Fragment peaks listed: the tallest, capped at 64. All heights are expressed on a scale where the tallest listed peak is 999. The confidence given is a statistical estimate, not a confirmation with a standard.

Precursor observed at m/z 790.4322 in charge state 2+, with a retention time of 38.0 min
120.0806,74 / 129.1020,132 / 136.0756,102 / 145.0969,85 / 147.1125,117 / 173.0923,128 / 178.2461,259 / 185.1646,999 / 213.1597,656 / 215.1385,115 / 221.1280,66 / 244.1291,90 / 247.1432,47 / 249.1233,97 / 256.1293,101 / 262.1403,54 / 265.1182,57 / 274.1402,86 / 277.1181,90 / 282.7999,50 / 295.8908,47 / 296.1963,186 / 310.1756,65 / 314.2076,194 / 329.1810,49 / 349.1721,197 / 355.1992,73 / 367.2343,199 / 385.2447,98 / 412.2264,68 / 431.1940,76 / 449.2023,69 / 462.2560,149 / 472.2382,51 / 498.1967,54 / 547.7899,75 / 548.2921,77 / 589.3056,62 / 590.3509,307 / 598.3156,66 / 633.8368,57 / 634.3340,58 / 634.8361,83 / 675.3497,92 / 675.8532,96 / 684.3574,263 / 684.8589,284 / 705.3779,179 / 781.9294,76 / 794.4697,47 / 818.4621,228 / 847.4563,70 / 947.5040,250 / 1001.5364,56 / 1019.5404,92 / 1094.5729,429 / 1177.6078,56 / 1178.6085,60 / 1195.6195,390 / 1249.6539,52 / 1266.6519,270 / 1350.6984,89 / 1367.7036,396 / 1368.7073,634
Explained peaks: 147.1125 [y1 +K]; 262.1403 [y2 +D]; 349.1721 [y3 +S]; 462.2560 [y4 +L]; 590.3509 [y5 +K]; 705.3779 [y6 +D]; 818.4621 [y7 +L]; 947.5040 [y8 +E]; 1094.5729 [y9 +F]; 547.7899 [y9^2]; 1195.6195 [y10 +T]; 598.3156 [y10^2]; 1266.6519 [y11 +A]; 633.8368 [y11^2]; 1367.7036 [y12 +T]; 684.3574 [y12^2]; 213.1597 [b2 +VI]; 314.2076 [b3 +T]; 385.2447 [b4 +A]; 129.1020 [y1-18]; 244.1291 [y2-18]; 1177.6078 [y10-18]; 589.3056 [y10-18^2]; 675.3497 [y12-18^2]; 296.1963 [b3-18]; 367.2343 [b4-18]; 185.1646 [a2]; 145.0969 [int(TA-28)]; 173.0923 [int(TA)]; 215.1385 [int(IT)]; 221.1280 [int(TF-28)]; 249.1233 [int(TF)]; 256.1293 [int(TAT-18)]; 274.1402 [int(TAT)]; 277.1181 [int(FE)]; 449.2023 [int(ATFE)]; 120.0806 [Imm-F]; 548.2921 [y9^2 13C]; 634.3340 [y11^2 13C]; 634.8361 [y11^2 13C2]; 675.8532 [y12-18^2 13C]; 684.8589 [y12^2 13C]; 1178.6085 [y10-18 13C]; 1368.7073 [y12 13C]
Best candidate: VITATFELDKLSDK (near certain)
Theoretical neutral mass: 1578.8505 Da
Mass error: -0.4 ppm
Explained intensity: 85%
Bond coverage: 12 of 13
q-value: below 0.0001
Stretches of unproven order: V1-I2

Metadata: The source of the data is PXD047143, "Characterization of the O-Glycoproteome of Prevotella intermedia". Sample organism: Prevotella intermedia ATCC 25611 = DSM 20706. Conditions of this sample: strain: ATCC 25611. Digest: trypsin. Acquired on Orbitrap Fusion Lumos.